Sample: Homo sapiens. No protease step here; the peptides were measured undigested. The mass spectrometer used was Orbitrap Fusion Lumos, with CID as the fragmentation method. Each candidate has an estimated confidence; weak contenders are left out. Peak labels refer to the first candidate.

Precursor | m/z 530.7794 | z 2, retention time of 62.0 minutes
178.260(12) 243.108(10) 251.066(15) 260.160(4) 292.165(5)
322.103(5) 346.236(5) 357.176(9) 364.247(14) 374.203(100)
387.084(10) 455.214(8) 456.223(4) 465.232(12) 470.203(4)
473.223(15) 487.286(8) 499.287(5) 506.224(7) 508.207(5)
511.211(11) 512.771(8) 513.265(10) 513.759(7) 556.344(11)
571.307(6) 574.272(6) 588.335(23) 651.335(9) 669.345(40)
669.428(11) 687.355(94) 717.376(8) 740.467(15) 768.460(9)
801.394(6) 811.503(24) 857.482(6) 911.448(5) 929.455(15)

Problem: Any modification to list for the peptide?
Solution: Nope.

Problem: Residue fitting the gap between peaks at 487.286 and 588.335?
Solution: gap=101.049; residue=threonine (T); residue mass=101.048

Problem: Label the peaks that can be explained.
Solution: 260.16 y2 | 374.20 y3 | 487.29 y4 | 588.34 y5 | 717.38 y6 | 473.22 b4 | 574.27 b5 | 687.36 b6 | 801.39 b7 | 929.46 b8 | 357.18 y3-NH3 | 571.31 y5-NH3 | 455.21 b4-H2O | 669.35 b6-H2O | 911.45 b8-H2O | 243.11 int NQ

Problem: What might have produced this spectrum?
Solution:
1. ETIETINQL	99%

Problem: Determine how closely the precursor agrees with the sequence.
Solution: Referenced to the computed m/z of 530.7797, the error is -0.5 ppm.

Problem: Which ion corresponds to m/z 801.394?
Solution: What appears at m/z 801.394 is b7, namely the first 7 residues (ETIETIN), charge 1+.

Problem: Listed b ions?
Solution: b4, b5, b6, b7 and b8.